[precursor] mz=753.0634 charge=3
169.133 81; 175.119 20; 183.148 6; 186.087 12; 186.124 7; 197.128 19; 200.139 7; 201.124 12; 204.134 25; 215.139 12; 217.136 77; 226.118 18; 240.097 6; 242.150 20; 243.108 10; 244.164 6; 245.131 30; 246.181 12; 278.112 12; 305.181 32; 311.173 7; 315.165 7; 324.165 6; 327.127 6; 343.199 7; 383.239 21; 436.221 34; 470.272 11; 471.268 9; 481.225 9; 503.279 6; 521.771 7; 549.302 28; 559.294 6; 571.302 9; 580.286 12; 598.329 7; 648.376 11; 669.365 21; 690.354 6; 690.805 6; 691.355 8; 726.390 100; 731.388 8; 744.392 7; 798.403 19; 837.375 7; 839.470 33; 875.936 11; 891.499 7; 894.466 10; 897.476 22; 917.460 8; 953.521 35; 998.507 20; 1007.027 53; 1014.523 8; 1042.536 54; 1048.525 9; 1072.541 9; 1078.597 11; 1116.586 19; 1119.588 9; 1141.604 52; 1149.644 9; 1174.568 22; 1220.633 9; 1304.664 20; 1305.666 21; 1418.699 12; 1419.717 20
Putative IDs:
1. IMSQVRPTEVYNLGAQSHVK - 99%
Modified residues: none; Molecular formula: C98H161N29O30S; Precursor error: -0.1 ppm; Explained intensity: 54%; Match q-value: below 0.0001; From protein: GDP-mannose 4,6 dehydratase (DPMN_070451, A0A9D3Z1B8); Position in protein: 78-97; Protein's organism: Dreissena polymorpha; Neutral mass: 2256.168 Da; Order taken from the database: S3-V5, R6-E9, V19-K20
Labelled peaks: 217.136 = a2; 242.150 = int. LGA; 245.131 = b2; 246.181 = y2; 278.112 = int. YN; 315.165 = int. SQV; 324.165 = int. SHV; 383.239 = y3; 470.272 = y4; 471.268 = int. SQVR; 521.771 = b9²⁺; 559.294 = b5; 571.302 = b10²⁺; 598.329 = y5; 669.365 = y6; 726.390 = y7; 839.470 = y8; 894.466 = b16²⁺; 953.521 = y9; 998.507 = y18-NH3²⁺; 1007.027 = y18²⁺; 1042.536 = b9; 1072.541 = y19²⁺; 1116.586 = y10; 1141.604 = b10; 1304.664 = b11; 1305.666 = b11 iso1; 1418.699 = b12

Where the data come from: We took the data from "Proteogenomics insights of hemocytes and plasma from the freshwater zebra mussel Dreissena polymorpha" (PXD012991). Sample species: Dreissena polymorpha. Peptides were generated by digestion with trypsin. Source instrument: Q Exactive.